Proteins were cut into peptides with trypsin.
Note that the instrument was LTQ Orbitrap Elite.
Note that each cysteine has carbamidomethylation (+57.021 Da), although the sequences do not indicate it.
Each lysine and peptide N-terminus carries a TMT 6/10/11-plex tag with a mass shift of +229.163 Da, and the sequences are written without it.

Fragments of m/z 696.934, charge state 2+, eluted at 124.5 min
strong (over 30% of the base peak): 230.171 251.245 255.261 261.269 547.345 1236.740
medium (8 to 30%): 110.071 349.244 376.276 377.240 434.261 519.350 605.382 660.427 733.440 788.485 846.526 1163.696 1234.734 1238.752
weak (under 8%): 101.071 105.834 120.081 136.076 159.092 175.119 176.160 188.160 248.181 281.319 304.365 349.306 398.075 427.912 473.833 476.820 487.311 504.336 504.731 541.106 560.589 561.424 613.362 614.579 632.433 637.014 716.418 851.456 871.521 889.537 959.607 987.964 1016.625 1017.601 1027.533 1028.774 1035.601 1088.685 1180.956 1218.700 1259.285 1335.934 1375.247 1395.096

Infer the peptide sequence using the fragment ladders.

From precursor m/z 696.934 and charge 2+, the neutral mass comes to 1391.853 Da.

y ions, from the C-terminus, starting at water plus a proton (19.018):
y1 376.276: +357.258 = K(+229.16)
y2 504.336: +128.060 = Q
y3 605.382: +101.046 = T
y4 733.440: +128.058 = Q
y5 846.526: +113.086 = L/I
y6 959.607: +113.081 = L/I
y7 1016.625: +57.018 = G
Gap from the last y ion to MH+: 376.24 = F with the terminal +229.16

b series read N-terminus first; origin at a proton (1.007):
b1 377.240: +376.233 = F with the terminal +229.16
b2 434.261: +57.021 = G
b3 547.345: +113.084 = L/I
b4 660.427: +113.082 = L/I
b5 788.485: +128.058 = Q
b6 889.537: +101.052 = T
b7 1017.601: +128.064 = Q
From the final b ion to the full peptide (MH+, water subtracted): 357.25 = K(+229.16)

The sequence assigned to this spectrum is FGLIQTQK, and its computed mass is 1391.854 Da. Telling L from I takes more than these masses.

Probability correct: 99%
Peak assignments: Q immonium at 101.07 | F immonium at 120.08 | cleaved tag at 230.17 | a1 at 349.24 | y1 at 376.28 | b1 at 377.24 | b2 at 434.26 | y2-NH3 at 487.31 | y2 at 504.34 | a3 at 519.35 | b3 at 547.35 | y3 at 605.38 | a4 at 632.43 | b4 at 660.43 | y4-NH3 at 716.42 | y4 at 733.44 | b5 at 788.49 | y5 at 846.53 | b6-H2O at 871.52 | b6 at 889.54 | y6 at 959.61 | y7 at 1016.63 | b7 at 1017.60